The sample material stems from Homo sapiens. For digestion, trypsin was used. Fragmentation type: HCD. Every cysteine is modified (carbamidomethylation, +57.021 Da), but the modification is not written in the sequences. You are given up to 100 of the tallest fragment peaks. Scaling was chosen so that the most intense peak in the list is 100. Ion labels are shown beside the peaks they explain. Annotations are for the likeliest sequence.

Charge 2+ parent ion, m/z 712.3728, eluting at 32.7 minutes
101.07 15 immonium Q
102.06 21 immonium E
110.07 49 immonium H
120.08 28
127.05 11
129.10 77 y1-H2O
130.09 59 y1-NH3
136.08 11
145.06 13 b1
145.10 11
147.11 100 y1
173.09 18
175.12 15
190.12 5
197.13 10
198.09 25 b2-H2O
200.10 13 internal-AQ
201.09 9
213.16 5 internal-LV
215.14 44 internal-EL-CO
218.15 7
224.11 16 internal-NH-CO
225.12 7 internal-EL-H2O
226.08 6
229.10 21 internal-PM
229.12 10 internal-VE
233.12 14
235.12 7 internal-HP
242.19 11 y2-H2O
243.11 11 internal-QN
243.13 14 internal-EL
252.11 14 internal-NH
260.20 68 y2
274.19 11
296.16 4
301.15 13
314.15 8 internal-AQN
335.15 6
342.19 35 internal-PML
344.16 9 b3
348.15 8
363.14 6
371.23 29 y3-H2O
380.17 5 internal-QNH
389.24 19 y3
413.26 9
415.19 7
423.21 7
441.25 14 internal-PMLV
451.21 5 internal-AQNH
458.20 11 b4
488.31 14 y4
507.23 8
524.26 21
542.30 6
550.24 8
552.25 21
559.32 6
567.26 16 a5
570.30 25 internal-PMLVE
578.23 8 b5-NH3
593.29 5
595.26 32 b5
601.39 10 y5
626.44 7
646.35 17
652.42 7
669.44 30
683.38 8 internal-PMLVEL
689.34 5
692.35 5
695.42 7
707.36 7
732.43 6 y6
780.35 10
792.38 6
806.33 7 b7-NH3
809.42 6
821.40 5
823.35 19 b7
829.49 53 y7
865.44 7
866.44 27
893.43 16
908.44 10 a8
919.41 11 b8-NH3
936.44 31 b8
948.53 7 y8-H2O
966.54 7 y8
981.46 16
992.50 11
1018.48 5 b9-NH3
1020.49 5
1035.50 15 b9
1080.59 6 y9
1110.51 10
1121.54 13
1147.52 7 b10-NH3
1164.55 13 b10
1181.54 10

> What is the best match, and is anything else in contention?
(carb)-TAQNHPMLVELK
Match confidence: 0.99

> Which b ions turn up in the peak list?
b1, b3, b4, b5, b7, b8, b9 and b10.

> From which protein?
U6 snRNA-associated Sm-like protein LSm4 (LSM4, Q9Y4Z0), residues 9 to 20.

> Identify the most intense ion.
m/z 147.11 represents y1, namely the last residue (K), charge 1+.

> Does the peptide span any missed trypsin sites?
Zero.